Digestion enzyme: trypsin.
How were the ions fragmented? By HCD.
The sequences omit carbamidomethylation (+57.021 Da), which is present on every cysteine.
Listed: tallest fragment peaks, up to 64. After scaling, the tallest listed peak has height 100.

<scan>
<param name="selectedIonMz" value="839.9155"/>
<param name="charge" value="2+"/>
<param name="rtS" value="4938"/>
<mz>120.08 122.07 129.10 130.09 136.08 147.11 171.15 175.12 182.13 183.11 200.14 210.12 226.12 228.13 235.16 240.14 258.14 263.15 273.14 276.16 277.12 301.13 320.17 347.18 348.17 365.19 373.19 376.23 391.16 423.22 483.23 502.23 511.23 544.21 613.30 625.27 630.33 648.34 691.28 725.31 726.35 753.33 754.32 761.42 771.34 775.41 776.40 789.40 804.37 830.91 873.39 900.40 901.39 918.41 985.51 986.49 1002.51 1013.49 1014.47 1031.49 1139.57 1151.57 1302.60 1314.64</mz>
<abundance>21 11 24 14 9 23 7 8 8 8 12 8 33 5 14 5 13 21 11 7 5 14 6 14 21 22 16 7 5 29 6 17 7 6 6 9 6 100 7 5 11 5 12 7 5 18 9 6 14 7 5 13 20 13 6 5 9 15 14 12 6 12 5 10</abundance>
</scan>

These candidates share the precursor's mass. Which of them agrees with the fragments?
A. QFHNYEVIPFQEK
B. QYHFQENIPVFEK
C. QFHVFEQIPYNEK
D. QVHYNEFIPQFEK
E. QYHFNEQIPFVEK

Option D.

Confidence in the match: very high, 99%
Assignments: 120.08 imm F, 129.10 y1-H2O, 130.09 y1-NH3, 136.08 imm Y, 147.11 y1, 200.14 a2, 210.12 b2-H2O, 226.12 int PQ, 228.13 b2, 258.14 y2-H2O, 273.14 int HY-CO, 276.16 y2, 277.12 int EF, 301.13 int HY, 347.18 b3-H2O, 348.17 b3-NH3, 365.19 b3, 373.19 int PQF, 391.16 int NEF, 423.22 y3, 502.23 int PQFE, 511.23 b4-NH3, 544.21 int HYNE, 625.27 b5-NH3, 630.33 y5-H2O, 648.34 y5, 726.35 y11 2+, 753.33 b6-H2O, 754.32 b6-NH3, 761.42 y6, 771.34 b6, 830.91 prec-H2O 2+, 900.40 b7-H2O, 901.39 b7-NH3, 918.41 b7, 1013.49 b8-H2O, 1014.47 b8-NH3, 1031.49 b8, 1151.57 y9, 1314.64 y10